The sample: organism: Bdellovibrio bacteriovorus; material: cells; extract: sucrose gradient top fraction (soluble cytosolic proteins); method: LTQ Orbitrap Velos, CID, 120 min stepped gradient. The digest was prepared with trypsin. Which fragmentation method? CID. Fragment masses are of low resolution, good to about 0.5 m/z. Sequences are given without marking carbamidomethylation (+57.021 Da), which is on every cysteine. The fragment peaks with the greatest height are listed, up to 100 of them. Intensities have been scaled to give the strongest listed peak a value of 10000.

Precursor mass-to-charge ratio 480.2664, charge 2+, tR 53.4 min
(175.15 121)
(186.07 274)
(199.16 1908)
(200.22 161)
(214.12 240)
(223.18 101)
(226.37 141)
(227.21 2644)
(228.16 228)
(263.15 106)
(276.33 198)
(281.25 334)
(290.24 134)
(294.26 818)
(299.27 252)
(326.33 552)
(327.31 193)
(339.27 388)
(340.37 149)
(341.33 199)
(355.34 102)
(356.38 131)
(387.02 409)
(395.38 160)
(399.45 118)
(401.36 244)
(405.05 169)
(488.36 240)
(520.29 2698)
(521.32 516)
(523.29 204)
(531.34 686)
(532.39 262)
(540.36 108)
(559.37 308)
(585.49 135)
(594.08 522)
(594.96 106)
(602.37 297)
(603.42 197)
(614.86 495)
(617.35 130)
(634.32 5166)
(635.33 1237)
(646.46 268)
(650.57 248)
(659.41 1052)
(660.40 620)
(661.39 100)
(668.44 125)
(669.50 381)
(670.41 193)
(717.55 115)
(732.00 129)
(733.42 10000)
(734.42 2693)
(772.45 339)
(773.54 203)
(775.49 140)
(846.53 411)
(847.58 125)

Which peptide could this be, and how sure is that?
LLVNPM[Oxidation]EK
Posterior probability: 98%

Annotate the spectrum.
199.16 a2, 227.21 b2, 326.33 b3, 520.29 y4, 521.32 y4 isotope, 634.32 y5, 635.33 y5 isotope, 733.42 y6, 734.42 y6 isotope, 846.53 y7, 847.58 y7 isotope

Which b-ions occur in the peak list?
b2 and b3.

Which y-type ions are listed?
y4, y5, y6 and y7.